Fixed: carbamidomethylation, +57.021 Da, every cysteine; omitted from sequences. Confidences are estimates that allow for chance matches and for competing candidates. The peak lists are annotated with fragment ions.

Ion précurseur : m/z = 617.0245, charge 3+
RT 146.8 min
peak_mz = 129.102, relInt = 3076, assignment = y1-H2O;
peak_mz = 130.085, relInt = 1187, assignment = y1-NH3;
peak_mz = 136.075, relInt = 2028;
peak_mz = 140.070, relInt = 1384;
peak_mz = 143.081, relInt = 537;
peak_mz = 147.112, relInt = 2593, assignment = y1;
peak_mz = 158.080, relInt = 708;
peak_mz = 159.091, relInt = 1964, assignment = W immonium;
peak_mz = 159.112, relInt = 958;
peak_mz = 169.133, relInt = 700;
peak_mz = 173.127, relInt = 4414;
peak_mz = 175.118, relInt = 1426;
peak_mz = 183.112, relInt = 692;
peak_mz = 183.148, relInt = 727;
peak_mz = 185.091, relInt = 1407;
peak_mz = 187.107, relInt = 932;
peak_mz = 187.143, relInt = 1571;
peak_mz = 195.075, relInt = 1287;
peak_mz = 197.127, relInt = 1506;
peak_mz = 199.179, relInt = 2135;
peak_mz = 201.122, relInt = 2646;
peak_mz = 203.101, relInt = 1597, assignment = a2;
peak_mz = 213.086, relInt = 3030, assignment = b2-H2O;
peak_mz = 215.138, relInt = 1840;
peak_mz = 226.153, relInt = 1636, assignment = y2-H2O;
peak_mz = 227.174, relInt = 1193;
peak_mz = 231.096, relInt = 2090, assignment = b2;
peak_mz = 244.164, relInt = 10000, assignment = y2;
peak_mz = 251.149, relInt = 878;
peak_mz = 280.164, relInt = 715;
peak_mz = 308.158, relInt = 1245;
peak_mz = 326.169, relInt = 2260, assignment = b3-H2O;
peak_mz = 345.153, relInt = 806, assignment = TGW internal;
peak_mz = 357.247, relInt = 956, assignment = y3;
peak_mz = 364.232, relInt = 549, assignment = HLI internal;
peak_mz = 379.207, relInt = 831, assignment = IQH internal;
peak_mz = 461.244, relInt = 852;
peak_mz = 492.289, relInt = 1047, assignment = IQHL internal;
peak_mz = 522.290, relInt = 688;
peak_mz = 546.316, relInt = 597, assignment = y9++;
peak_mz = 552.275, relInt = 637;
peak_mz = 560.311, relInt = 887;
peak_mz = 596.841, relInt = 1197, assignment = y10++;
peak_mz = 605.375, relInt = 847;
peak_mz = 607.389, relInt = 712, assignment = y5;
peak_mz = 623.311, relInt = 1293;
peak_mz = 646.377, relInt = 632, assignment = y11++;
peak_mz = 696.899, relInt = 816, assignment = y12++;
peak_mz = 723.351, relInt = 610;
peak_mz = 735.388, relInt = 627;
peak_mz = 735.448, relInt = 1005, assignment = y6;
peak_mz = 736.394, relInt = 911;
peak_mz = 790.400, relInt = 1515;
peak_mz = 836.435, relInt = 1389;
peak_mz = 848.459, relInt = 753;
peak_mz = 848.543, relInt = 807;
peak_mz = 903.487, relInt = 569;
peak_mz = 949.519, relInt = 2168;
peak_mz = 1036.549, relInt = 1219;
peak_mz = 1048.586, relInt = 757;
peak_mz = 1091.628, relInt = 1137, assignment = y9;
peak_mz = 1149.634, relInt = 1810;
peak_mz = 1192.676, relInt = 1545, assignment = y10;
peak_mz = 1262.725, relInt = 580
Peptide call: ETIITVTGWIQHLIPK - 99%
Chemical formula: C87H141N21O23; Calculated monoisotopic mass: 1848.0509 Da; Precursor mass error: +0.4 ppm; Bond coverage: 10 of 15; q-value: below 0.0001; Source protein: Proteasome activator subunit 2 (PSME2, A0A671YD76); Protein positions: 77-92; Neutral mass: 1848.052 Da; Residues whose order the peaks leave open: E1-T2, G8-I10, H12-L13

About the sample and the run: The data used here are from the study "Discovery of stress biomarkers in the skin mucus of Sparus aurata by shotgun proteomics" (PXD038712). The sample derives from Sparus aurata. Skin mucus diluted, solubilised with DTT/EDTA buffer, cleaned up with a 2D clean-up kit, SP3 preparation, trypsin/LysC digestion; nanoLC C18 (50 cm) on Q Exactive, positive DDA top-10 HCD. Experimental condition: material: skin mucus; treatment: hypoxia. Proteolytic enzyme: trypsin. For these measurements the instrument was Q Exactive.